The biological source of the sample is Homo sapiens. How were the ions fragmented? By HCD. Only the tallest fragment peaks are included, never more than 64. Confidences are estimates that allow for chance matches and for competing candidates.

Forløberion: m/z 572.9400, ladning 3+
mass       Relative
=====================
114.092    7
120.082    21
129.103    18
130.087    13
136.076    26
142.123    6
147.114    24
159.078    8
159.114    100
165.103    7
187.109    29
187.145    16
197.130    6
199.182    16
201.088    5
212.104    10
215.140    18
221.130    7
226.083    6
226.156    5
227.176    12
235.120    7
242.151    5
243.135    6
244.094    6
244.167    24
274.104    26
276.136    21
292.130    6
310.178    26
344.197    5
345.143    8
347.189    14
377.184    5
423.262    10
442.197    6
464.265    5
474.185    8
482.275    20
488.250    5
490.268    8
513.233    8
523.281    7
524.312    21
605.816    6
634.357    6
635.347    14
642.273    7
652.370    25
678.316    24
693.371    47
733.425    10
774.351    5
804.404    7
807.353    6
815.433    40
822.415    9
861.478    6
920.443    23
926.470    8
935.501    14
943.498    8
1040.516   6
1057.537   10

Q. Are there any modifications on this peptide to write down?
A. None to report.

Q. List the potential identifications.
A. SVTGDAENQYQTLYK (very strong)

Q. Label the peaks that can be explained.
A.
- y1-H2O, 129.103
- y1-NH3, 130.087
- imm(Y), 136.076
- y1, 147.114
- int. TG, 159.078
- a2, 159.114
- b2, 187.109
- int. TL-CO, 187.145
- int. TL-H2O, 197.130
- int. AE, 201.088
- int. TL, 215.140
- int. EN-H2O, 226.083
- int. EN, 244.094
- int. TGD, 274.104
- int. QY, 292.130
- y2, 310.178
- int. TGDA, 345.143
- y3, 423.262
- b5-H2O, 442.197
- b6-H2O, 513.233
- y4, 524.312
- y5-H2O, 634.357
- y5-NH3, 635.347
- b7-H2O, 642.273
- y5, 652.370
- y11-NH3++, 678.316
- y6, 815.433
- y7-NH3, 926.470
- y7, 943.498
- y8-NH3, 1040.516
- y8, 1057.537

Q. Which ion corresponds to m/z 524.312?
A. Ion: y4. m/z: 524.312. Corresponds to the last 4 residues (TLYK), charge 1+.

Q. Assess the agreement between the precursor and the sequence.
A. The calculated m/z equals 572.9407; accordingly, the error equals -1.2 ppm.

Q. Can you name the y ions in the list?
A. y1, y2, y3, y4, y5, y6, y7 and y8.

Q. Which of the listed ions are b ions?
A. b2.